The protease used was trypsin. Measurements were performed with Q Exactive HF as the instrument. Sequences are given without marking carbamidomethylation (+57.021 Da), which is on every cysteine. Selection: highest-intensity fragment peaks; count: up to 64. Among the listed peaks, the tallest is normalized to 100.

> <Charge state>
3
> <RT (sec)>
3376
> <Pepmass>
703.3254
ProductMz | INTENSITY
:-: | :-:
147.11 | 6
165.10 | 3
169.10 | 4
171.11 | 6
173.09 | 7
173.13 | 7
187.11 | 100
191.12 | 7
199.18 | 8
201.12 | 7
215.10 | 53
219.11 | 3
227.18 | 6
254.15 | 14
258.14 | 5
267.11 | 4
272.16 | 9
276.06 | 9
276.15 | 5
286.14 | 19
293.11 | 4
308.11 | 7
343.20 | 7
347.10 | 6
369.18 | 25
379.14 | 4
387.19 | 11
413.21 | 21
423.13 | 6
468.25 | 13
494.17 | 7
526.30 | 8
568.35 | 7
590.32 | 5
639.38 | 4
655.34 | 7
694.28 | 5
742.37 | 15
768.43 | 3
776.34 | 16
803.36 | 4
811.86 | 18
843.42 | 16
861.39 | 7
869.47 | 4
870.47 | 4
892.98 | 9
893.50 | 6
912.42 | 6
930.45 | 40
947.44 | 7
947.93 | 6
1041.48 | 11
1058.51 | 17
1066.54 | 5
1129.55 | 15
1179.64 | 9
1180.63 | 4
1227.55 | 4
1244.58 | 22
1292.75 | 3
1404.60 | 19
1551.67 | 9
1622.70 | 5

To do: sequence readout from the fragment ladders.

Precursor at m/z 703.3254 and 3+, hence neutral mass 2106.954 Da.

y ions, from the C-terminus, starting at water plus a proton (19.018):
y1 147.11: +128.09 = K
y2 276.15: +129.04 = E
y3 413.21: +137.06 = H
y4 526.30: +113.09 = L/I
y5 655.34: +129.04 = E
y6 742.37: +87.03 = S
y7 843.42: +101.05 = T
y8 930.45: +87.03 = S
y9 1058.51: +128.06 = Q
y10 1129.55: +71.04 = A
y11 1244.58: +115.03 = D
y12 1404.60: +160.02 = C(+57.02)
y13 1551.67: +147.07 = F
y14 1622.70: +71.03 = A
Delta mass, final y ion to intact peptide (MH+): 485.26 = a gap, not read here

Series: b; read from: N-terminus; start: a proton (1.007):
b2 215.10: +214.09 = a gap that may be D + V (this step gives no order)
b3 286.14: +71.04 = A
b4 387.19: +101.05 = T

Between the cleavages of b 387.19 and y 1622.70, by the precursor mass: 99.08 = V

Sequence with mass gaps: (214.09 Da)ATVAFCDAQSTSELHEK. Each L may be isoleucine.

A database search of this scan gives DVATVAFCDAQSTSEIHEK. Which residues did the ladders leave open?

DV weighs 214.095, for the gap of 214.09.
Peptide mass: 2106.953 Da (calculated).

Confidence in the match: high, 99%
Peak annotations: 187.11 (a(2)), 215.10 (b(2)), 930.45 (y(8)), 369.18 (b(4)-18), 1244.58 (y(11)), 413.21 (y(3)), 1404.60 (y(12)), 286.14 (b(3)), 811.86 (y(14)(2+)), 1058.51 (y(9)), 843.42 (y(7)), 776.34 (y(13)(2+)), 742.37 (y(6)), 1129.55 (y(10)), 254.15 (int VAT-18), 468.25 (b(5)-18), 1041.48 (y(9)-17), 387.19 (b(4)), 1551.67 (y(13)), 272.16 (int VAT), 276.06 (int CD), 526.30 (y(4)), 173.13 (int TV-28), 947.44 (y(17)(2+)), 494.17 (int AFCD), 343.20 (int ATVA), 201.12 (int TV), 655.34 (y(5)), 173.09 (int AT), 861.39 (y(15)(2+)), 191.12 (int AF-28), 308.11 (int FC), 423.13 (int FCD), 171.11 (int VA), 147.11 (y(1)), 347.10 (int CDA), 276.15 (y(2)), 258.14 (a(3)), 1622.70 (y(14)), 267.11 (int HE), 1227.55 (y(11)-17), 379.14 (int AFC), 219.11 (int AF)